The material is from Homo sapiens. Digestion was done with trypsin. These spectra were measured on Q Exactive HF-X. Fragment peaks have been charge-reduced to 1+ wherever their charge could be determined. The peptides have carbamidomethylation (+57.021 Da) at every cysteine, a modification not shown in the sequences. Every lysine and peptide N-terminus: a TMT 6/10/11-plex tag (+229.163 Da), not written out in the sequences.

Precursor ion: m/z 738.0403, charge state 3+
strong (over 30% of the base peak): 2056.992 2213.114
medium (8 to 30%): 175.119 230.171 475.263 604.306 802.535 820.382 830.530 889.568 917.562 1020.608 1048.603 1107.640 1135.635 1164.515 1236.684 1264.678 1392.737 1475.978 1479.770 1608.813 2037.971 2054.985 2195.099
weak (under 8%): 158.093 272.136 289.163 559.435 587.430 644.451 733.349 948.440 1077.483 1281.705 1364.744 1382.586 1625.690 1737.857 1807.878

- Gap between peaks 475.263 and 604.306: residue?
  gap=129.043; residue=glutamate (E); residue mass=129.043

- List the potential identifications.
  KGWSMSEQSEESVGGR (0.99)

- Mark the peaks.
  158.093 (y1-17), 175.119 (y1), 230.171 (tag ion), 272.136 (y3-17), 289.163 (y3), 475.263 (y5), 559.435 (a1), 587.430 (b1), 604.306 (y6), 644.451 (b2), 733.349 (y7), 802.535 (a3), 820.382 (y8), 830.530 (b3), 889.568 (a4), 917.562 (b4), 948.440 (y9), 1020.608 (a5), 1048.603 (b5), 1077.483 (y10), 1107.640 (a6), 1135.635 (b6), 1164.515 (y11), 1236.684 (a7), 1264.678 (b7), 1364.744 (a8), 1382.586 (y13), 1392.737 (b8), 1479.770 (b9), 1608.813 (b10), 1625.690 (y15), 1737.857 (b11)

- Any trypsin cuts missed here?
  1 altogether: after K1.